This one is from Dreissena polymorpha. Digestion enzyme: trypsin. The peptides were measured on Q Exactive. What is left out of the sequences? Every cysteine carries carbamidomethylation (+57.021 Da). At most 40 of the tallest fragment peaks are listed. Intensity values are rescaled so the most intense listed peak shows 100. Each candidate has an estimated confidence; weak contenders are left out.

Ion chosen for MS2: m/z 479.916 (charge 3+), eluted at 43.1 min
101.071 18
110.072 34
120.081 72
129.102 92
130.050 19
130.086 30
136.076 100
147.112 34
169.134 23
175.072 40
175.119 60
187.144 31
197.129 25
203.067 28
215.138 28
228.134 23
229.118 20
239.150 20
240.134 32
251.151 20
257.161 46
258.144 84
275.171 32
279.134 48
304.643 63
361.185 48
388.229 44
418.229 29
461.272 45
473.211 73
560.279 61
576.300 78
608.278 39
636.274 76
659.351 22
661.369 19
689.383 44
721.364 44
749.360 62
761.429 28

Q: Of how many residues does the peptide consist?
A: 12 amino acid residues.

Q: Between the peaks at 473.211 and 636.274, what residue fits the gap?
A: The residue mass of tyrosine (Y) is 163.063, which matches the gap of 163.063.

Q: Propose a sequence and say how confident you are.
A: DSNRYLLDSVQK
Confidence: 99%

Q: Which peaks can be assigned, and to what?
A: 147.112 [y1]; 275.171 [y2]; 461.272 [y4]; 576.300 [y5]; 689.383 [y6]; 203.067 [b2]; 473.211 [b4]; 636.274 [b5]; 749.360 [b6]; 129.102 [y1-H2O]; 130.086 [y1-NH3]; 257.161 [y2-H2O]; 258.144 [y2-NH3]; 175.072 [a2]; 608.278 [a5]; 721.364 [a6]; 228.134 [int VQ]; 229.118 [int LD]; 101.071 [imm(Q)]; 136.076 [imm(Y)]

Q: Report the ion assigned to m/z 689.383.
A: m/z 689.383 = y6; the last 6 residues (LDSVQK), charge 1+.

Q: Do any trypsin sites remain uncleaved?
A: n = 1; after R4.

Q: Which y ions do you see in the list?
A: y1, y2, y4, y5 and y6.